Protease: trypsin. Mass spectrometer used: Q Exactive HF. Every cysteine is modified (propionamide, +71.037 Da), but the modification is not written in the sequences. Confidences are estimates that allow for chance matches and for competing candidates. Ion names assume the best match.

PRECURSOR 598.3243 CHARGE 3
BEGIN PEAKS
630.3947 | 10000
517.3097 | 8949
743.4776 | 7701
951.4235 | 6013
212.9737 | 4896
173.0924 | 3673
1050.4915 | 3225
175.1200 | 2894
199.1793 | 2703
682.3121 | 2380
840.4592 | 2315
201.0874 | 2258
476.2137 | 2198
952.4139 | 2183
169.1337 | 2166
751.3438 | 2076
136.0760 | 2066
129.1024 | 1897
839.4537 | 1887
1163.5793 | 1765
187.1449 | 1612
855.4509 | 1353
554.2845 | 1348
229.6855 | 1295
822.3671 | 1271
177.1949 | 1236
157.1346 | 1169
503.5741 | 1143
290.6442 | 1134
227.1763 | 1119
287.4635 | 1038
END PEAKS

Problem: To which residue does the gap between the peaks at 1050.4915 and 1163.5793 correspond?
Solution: The spacing comes out at 113.0878. That corresponds to leucine or isoleucine (L/I), residue mass 113.0841.

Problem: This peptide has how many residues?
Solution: The peptide has 15 residues.

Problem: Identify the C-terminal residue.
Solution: Residue: arginine (R).

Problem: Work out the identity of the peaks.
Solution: 175.1200 = y1 +R, 517.3097 = y4 +TQL, 630.3947 = y5 +L, 743.4776 = y6 +L, 201.0874 = b2 +AE, 290.6442 = b5^2 +ELH, 951.4235 = b8 +QQD, 476.2137 = b8^2, 1050.4915 = b9 +V, 1163.5793 = b10 +L, 173.0924 = a2, 199.1793 = int. LL-CO, 227.1763 = int. LL

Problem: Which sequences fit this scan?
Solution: AEELHQQDVLLTQLR
Conf.: confident

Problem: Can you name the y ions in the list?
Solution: y1, y4, y5 and y6.

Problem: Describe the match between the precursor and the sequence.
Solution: Referenced to the computed m/z of 598.3232, the error is +1.8 ppm.

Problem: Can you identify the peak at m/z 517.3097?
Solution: The peak at m/z 517.3097 comes from y4, that is, the last 4 residues (TQLR), charge 1+.